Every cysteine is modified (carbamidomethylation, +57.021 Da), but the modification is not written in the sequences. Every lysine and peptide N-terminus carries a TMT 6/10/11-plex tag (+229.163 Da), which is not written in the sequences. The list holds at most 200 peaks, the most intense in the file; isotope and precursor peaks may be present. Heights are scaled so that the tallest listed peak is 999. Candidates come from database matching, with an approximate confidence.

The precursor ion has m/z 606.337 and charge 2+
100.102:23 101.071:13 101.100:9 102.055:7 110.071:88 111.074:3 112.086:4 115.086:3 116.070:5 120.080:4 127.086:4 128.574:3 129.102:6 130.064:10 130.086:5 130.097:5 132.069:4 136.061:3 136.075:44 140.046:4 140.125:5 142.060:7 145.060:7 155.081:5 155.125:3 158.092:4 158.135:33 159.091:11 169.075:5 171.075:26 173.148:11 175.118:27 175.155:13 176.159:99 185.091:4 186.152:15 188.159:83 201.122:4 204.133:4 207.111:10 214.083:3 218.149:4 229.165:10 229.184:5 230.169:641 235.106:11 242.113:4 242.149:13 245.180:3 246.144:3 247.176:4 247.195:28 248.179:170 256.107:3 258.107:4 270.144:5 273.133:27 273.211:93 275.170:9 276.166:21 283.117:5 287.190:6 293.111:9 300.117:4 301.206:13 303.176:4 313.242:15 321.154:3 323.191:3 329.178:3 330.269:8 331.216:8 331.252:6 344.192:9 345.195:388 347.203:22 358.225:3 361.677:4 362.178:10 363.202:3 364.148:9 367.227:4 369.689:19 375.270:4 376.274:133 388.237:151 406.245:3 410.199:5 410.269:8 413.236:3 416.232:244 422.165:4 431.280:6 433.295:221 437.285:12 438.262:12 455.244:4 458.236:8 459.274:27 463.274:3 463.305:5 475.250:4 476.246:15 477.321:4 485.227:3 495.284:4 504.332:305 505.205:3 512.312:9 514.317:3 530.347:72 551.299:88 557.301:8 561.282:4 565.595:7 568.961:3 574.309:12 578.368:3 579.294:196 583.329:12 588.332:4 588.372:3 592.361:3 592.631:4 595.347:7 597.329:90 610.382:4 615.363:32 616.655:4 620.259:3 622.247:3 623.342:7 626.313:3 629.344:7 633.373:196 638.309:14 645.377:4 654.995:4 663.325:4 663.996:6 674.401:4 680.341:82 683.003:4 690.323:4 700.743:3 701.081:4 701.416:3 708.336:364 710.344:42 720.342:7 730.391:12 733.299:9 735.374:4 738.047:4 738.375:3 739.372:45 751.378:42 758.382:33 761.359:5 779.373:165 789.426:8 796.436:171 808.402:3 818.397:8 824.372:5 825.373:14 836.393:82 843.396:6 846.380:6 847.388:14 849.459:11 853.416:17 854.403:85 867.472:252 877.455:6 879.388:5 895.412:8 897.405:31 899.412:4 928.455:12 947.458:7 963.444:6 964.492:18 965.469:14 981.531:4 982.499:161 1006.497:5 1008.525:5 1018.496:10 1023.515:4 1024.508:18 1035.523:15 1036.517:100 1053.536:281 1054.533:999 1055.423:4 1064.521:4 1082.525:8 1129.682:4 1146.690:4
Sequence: DAYEAGK (confidence 0.99)
PTMs: only the fixed ones
Molecular formula: C48[13C]8H88N10[15N]2O17
Share of listed intensity explained: 53%
Bonds covered: 6 of 6
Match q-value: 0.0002
Species: Nematostella vectensis
Interpreted peaks:
- immonium E, 102.055
- immonium Y, 136.075
- int(AY-CO), 207.111
- tag ion, 230.169
- int(AY), 235.106
- int(EAG), 258.107
- int(YE), 293.111
- b1, 345.195
- int(AYE), 364.148
- y1, 376.274
- a2, 388.237
- b2, 416.232
- y2, 433.295
- y3, 504.332
- a3, 551.299
- b3-H2O, 561.282
- b3, 579.294
- prec-H2O^2, 597.329
- y4-H2O, 615.363
- y4, 633.373
- a4, 680.341
- b4-H2O, 690.323
- b4, 708.336
- a5, 751.378
- b5-H2O, 761.359
- b5, 779.373
- y5, 796.436
- a6, 808.402
- b6, 836.393
- y6-H2O, 849.459
- y6, 867.472

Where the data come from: The sample was sourced from Nematostella vectensis. Sample conditions: material: decellularized mesoglea (extracellular matrix). Digest: trypsin. Which instrument? Q Exactive.